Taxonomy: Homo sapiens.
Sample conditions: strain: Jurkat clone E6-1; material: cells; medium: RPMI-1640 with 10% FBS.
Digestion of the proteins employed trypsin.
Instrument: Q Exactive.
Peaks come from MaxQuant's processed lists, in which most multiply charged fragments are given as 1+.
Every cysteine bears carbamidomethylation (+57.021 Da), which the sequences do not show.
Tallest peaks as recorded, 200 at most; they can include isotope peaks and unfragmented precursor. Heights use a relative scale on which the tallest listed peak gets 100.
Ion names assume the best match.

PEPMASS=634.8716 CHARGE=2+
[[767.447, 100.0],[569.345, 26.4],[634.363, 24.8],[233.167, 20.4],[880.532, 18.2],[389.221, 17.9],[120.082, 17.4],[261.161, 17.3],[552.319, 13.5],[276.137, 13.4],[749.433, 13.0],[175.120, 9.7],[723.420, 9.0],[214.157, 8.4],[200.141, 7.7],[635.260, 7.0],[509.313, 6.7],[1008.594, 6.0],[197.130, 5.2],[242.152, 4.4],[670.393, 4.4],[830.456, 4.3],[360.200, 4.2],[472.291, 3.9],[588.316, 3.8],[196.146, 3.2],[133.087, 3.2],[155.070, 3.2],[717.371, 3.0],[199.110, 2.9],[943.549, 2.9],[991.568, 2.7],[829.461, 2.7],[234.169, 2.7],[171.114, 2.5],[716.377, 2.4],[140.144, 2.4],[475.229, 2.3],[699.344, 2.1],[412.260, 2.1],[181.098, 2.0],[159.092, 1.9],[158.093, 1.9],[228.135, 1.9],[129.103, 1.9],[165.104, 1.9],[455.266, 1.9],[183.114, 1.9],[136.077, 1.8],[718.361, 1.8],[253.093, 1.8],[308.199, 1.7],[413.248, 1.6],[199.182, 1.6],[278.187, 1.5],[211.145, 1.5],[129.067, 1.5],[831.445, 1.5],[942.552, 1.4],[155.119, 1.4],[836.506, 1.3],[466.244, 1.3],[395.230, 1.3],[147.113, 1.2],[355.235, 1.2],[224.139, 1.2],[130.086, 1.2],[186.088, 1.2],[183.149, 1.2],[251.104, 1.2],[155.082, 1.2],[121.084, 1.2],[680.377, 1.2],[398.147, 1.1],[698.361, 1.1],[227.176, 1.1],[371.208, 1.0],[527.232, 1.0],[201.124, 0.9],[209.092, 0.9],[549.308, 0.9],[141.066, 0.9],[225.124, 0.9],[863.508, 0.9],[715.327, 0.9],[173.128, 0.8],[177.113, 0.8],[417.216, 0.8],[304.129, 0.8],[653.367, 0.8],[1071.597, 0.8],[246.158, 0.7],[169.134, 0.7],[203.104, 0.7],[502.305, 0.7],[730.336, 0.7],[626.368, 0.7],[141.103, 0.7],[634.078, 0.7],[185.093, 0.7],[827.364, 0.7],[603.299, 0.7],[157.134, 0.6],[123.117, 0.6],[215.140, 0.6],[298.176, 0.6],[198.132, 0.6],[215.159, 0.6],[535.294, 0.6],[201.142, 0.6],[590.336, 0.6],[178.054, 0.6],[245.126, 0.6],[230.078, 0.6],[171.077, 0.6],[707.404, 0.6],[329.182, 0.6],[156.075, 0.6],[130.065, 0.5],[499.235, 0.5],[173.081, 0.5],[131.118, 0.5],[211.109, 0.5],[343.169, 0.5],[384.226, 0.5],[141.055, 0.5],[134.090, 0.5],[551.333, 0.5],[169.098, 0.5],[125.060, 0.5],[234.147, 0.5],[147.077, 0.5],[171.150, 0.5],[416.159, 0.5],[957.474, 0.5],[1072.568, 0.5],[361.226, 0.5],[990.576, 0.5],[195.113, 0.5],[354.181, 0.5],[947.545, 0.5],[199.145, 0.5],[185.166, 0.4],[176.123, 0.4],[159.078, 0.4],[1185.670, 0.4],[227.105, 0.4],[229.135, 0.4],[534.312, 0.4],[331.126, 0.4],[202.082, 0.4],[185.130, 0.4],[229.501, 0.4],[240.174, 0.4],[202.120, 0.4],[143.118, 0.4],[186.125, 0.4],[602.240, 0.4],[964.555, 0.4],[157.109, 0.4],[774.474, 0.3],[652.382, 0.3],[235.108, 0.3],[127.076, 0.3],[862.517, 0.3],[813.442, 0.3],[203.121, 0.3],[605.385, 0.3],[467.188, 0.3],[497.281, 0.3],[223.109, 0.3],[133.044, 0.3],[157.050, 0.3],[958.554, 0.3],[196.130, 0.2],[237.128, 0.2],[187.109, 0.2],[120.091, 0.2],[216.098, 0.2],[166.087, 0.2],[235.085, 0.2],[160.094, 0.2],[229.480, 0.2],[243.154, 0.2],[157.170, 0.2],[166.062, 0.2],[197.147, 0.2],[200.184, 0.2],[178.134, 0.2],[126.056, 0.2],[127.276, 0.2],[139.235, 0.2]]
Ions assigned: 175.120 [y1], 472.291 [y4], 569.345 [y5], 670.393 [y6], 767.447 [y7], 384.226 [y7++], 880.532 [y8], 1008.594 [y9], 261.161 [b2], 389.221 [b3], 502.305 [b4], 157.109 [y1-H2O], 158.093 [y1-NH3], 245.126 [y2-NH3], 455.266 [y4-NH3], 551.333 [y5-H2O], 552.319 [y5-NH3], 652.382 [y6-H2O], 653.367 [y6-NH3], 749.433 [y7-H2O], 862.517 [y8-H2O], 863.508 [y8-NH3], 991.568 [y9-NH3], 371.208 [b3-H2O], 990.576 [b9-NH3], 233.167 [a2], 361.226 [a3], 626.368 [parent-NH3++], 171.114 [internal PT-CO], 173.128 [internal LS-CO], 181.098 [internal PT-H2O], 183.114 [internal LS-H2O], 183.149 [internal LP-CO], 195.113 [internal PP], 199.110 [internal PT], 201.124 [internal LS], 211.145 [internal LP], 214.157 [internal QL-CO], 242.152 [internal QL], 276.137 [internal FQ], 298.176 [internal PLS], 308.199 [internal PPL], 395.230 [internal PPLS], 120.082 [Imm-F], 121.084 [Imm-F isotope], 176.123 [y1 isotope], 215.159 [internal QL-CO isotope], 234.169 [a2 isotope], 243.154 [internal QL isotope]
Candidate peptides:
1. LFQLPTPPLSR: 0.99
Precursor error: -0.2 ppm
Intensity explained: 64%
Cleavages seen: 7 of 10
Organism: Homo sapiens
Observed mass: 1267.729 Da